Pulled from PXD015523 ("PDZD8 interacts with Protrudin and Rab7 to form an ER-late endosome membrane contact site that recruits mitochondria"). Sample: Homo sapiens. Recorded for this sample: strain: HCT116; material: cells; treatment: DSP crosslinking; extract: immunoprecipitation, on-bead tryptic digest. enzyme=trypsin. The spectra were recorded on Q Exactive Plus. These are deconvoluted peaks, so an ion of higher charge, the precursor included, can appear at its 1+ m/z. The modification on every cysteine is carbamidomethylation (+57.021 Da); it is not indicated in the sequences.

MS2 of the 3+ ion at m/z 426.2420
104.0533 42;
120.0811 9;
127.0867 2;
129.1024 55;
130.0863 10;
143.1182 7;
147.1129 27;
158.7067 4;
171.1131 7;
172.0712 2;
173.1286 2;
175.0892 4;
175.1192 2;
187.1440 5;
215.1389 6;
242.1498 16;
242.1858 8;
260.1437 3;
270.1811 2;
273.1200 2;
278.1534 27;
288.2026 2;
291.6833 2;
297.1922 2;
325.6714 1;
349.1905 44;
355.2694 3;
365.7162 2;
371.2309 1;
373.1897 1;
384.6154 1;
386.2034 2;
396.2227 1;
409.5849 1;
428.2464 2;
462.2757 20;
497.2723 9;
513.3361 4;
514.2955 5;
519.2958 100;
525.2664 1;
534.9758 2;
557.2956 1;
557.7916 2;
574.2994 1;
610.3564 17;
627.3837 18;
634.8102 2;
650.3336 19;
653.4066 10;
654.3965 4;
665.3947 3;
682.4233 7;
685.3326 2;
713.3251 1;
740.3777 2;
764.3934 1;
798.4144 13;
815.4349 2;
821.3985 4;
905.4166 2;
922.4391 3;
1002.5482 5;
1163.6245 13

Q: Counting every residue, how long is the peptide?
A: The peptide has 12 residues.

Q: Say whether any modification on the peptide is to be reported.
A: None.

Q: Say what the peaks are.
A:
ion	m/z
y1	147.11
y2	278.15
y3	349.19
y4	462.28
y5	519.30
y6	650.33
y6^2	325.67
y8	821.40
y9	922.44
y11	1163.62
b2	242.19
b3	355.27
b5	513.34
b6	627.38
b8	815.43
y1-H2O	129.10
y1-NH3	130.09
y2-H2O	260.14
y9-NH3	905.42
b6-NH3	610.36
b8-NH3	798.41
b11-NH3^2	557.30
internal GL-CO	143.12
internal GL	171.11
internal GN	172.07
internal IT-CO	187.14
internal IT	215.14
internal GLA	242.15
internal TGN	273.12
internal MGLA	373.19
internal ITGN	386.20
imm(M)	104.05

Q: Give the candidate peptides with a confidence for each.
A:
- LKITGNMGLAMK, secure

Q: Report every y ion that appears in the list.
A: y1, y2, y3, y4, y5, y6, y8, y9 and y11.

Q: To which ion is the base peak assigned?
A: Ion y5 is the peak at m/z 519.2958: the last 5 residues (GLAMK), charge 1+.